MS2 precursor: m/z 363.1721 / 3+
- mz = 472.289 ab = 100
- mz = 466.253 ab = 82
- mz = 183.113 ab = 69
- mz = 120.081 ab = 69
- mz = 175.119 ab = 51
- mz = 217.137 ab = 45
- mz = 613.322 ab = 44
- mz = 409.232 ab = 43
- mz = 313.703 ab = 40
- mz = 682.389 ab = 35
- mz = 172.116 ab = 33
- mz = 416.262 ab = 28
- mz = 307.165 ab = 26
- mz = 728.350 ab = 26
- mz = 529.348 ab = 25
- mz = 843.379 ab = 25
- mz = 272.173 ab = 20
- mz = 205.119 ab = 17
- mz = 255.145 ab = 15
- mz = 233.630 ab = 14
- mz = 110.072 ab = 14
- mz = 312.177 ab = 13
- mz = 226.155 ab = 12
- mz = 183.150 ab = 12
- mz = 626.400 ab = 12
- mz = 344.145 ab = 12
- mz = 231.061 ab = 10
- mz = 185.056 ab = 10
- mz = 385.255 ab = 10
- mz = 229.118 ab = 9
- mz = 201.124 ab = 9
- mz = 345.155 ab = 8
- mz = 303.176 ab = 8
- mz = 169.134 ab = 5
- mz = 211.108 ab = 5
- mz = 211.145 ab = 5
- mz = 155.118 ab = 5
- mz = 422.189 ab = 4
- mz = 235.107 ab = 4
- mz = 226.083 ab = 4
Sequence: MLDDFGPHR
Assignment confidence: secure
Elemental formula: C47H70N14O14S
Taxon: Homo sapiens
Measured neutral mass: 1086.494 Da
Interpreted peaks:
- y4, 466.253
- immonium F, 120.081
- y1, 175.119
- a2, 217.137
- y5, 613.322
- y3, 409.232
- y5 2+, 307.165
- y6, 728.350
- y7, 843.379
- y3 2+, 205.119
- y4 2+, 233.630
- immonium H, 110.072
- y2, 312.177
- LDD internal, 344.145
- DD internal, 231.061
- LD internal, 229.118
- LD-CO internal, 201.124
- y7 2+, 422.189

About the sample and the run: This one is from Homo sapiens. Fragmentation | HCD.